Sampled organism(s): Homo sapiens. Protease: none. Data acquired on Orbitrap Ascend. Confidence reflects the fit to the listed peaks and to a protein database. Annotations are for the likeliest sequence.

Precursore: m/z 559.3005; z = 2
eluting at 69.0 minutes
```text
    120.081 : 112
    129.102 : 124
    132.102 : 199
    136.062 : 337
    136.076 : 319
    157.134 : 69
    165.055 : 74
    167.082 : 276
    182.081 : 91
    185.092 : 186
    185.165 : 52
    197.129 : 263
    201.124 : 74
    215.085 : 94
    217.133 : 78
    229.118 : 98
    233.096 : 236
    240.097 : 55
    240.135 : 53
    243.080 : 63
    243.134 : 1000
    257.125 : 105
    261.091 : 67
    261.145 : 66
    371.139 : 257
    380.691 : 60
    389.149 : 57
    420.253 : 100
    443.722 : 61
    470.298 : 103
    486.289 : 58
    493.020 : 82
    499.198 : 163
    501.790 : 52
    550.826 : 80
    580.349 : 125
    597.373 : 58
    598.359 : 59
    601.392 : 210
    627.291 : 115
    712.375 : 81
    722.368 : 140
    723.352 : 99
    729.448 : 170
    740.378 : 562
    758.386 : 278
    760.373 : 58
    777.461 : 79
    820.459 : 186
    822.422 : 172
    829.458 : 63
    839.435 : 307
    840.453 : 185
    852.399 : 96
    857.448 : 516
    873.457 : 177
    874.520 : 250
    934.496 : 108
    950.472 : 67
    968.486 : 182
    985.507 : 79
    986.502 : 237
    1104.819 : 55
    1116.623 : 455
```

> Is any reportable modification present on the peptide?
No, none.

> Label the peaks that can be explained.
132.102 y1 +L
261.145 y2 +E
601.392 y5 +KLV
729.448 y6 +Q
261.091 b2 +EM
389.149 b3 +Q
758.386 b6 +QKL
857.448 b7 +V
986.502 b8 +E
243.134 y2-H2O
420.253 y7-H2O++
243.080 b2-H2O
371.139 b3-H2O
499.198 b4-H2O
627.291 b5-H2O
740.378 b6-H2O
968.486 b8-H2O
233.096 a2
829.458 a7
201.124 internal-VE-CO
229.118 internal-VE
257.125 internal-QQ
470.298 internal-KLVE

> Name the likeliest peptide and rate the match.
EMQQKLVEL
Assignment confidence: 0.99

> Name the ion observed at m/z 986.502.
m/z 986.502: b8, the first 8 residues (EMQQKLVE), charge 1+.

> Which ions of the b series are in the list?
b2, b3, b6, b7 and b8.

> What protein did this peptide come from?
CCAAT/enhancer-binding protein delta (CEBPD, P49716), residues 218 to 226.

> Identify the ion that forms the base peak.
m/z 243.134 is due to y2-H2O, that is, the last 2 residues (EL), charge 1+ after loss of water.